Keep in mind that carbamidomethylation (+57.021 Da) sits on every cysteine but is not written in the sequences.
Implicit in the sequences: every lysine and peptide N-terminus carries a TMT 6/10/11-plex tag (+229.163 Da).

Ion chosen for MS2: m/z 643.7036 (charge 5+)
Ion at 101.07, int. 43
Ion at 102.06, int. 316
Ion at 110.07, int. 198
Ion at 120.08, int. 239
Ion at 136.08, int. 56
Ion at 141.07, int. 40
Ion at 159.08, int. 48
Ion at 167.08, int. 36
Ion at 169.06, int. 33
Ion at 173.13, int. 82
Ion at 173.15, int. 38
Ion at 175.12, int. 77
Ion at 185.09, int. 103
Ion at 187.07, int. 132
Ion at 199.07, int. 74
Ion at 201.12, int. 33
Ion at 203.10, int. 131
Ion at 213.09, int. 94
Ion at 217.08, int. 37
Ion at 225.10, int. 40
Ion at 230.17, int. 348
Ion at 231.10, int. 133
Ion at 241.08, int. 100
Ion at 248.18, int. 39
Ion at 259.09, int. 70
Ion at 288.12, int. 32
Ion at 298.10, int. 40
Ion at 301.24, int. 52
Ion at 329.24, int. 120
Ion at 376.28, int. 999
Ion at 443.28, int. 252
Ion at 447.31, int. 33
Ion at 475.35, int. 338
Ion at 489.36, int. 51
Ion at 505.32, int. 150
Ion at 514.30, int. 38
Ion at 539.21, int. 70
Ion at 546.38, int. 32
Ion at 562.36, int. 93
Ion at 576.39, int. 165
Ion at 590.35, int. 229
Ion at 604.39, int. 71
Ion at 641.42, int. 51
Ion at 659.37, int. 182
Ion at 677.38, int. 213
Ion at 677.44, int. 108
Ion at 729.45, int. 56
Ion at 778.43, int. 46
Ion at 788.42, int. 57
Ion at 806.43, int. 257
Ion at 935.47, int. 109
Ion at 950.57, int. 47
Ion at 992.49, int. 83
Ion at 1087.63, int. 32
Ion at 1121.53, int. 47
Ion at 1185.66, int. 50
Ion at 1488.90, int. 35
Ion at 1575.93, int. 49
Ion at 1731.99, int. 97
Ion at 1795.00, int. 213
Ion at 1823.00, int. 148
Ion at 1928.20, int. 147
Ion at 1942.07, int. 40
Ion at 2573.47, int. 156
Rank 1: VNFSEEGETEEDDQDSSHSSVTTVK - high
Elemental formula: C127[13C]8H210N32[15N]2O56
Calculated monoisotopic mass: 3213.4839 Da
Error: -0.7 ppm
Matched intensity: 76%
Protein match: Torsin-1A-interacting protein 1 (TOR1AIP1, Q5JTV8)
Location: 212-236
Taxon: Homo sapiens
Identified fragments: Imm-Q = 101.07; Imm-E = 102.06; Imm-H = 110.07; Imm-F = 120.08; EG-CO internal = 159.08; EG-H2O internal = 169.06; VT-CO internal = 173.13; TT-H2O internal = 185.09; EG internal = 187.07; SE-H2O internal = 199.07; VT internal = 201.12; TT internal = 203.10; ET-H2O internal = 213.09; SE internal = 217.08; SH internal = 225.10; intact tag = 230.17; ET internal = 231.10; EE-H2O internal = 241.08; EE internal = 259.09; GET internal = 288.12; a1 = 301.24; b1 = 329.24; y1 = 376.28; b2 = 443.28; y2 = 475.35; a3 = 562.36; y3 = 576.39; b3 = 590.35; b4-H2O = 659.37; b4 = 677.38; y4 = 677.44; a5 = 778.43; b5-H2O = 788.42; b5 = 806.43; b6 = 935.47; y7 = 950.57; b7 = 992.49; y8 = 1087.63; b8 = 1121.53

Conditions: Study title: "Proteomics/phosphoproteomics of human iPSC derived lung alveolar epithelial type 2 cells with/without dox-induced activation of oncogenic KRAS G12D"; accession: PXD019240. Origin (species): Homo sapiens. Experimental condition: strain: iPSC line with NKX2-1 GFP and SFTPC tdTomato reporters; material: iPSC-derived alveolar epithelial type 2 cells; genotype: doxycycline-inducible KRAS G12D in AAVS1; extract: whole proteome; tmt mix: doxycycline vs vehicle. The proteins had been digested by trypsin. Recorded on Q Exactive HF-X. Note that fragments of known charge are reported as if singly charged.